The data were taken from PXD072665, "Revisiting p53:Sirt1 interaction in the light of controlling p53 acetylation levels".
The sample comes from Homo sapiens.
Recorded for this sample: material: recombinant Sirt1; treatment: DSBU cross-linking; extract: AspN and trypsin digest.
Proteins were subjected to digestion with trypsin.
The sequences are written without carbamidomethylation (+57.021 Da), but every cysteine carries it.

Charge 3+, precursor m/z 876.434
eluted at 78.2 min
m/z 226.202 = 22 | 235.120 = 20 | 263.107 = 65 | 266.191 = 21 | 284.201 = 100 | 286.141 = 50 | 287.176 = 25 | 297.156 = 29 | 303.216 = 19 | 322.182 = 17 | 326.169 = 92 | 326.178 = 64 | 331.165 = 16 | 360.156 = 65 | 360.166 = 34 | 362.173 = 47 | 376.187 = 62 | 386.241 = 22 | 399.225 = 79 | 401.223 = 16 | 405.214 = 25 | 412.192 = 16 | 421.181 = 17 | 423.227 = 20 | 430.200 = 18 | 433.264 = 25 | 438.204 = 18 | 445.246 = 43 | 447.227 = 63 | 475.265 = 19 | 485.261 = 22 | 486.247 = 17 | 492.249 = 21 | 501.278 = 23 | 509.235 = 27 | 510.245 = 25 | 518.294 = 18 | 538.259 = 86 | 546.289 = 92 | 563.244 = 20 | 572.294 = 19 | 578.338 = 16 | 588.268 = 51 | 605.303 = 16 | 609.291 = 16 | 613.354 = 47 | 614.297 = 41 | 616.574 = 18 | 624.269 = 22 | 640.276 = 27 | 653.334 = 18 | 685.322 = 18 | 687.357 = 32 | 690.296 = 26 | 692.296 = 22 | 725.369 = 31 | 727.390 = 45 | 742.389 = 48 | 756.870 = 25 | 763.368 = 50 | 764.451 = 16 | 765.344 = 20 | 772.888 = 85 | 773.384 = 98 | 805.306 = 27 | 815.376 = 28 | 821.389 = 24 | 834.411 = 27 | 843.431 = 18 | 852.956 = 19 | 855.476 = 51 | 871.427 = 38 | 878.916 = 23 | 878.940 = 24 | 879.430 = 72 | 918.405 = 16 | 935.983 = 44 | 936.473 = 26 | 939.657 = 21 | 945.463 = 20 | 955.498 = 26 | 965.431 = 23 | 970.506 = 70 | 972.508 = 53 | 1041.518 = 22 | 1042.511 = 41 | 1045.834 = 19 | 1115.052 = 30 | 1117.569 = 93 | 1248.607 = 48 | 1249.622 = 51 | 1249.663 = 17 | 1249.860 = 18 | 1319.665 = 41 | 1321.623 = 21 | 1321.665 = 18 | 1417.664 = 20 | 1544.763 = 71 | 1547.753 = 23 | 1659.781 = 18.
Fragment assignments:
- 266.191: b3-H2O
- 284.201: b3
- 286.141: int(AVD)
- 297.156: int(PQA)
- 303.216: y2
- 360.156: int(DFP)
- 362.173: int(VDF)
- 376.187: int(FDI)
- 399.225: b4
- 423.227: int(PDLP)
- 433.264: y3-NH3
- 438.204: int(PDPQ)
- 509.235: int(PDPQA)
- 546.289: b5
- 613.354: y4
- 640.276: int(PDPQAM)
- 690.296: int(PQAMFD)
- 725.369: y5-NH3
- 742.389: y5
- 772.888: y12(2+)
- 773.384: y12(2+) iso1
- 821.389: y13-H2O(2+)
- 855.476: y6
- 878.916: y14(2+)
- 970.506: y7
- 1041.518: y17(2+)
- 1115.052: y18(2+)
- 1117.569: y8
- 1248.607: y9
- 1319.665: y10
- 1544.763: y12
- 1659.781: y13
Best candidate: LAVDFPDLPDPQAMFDIEYFRK
Probability correct: 99%
Formula: C123H179N27O35S
Explained intensity: 43%
Precursor neutral mass: 2626.280 Da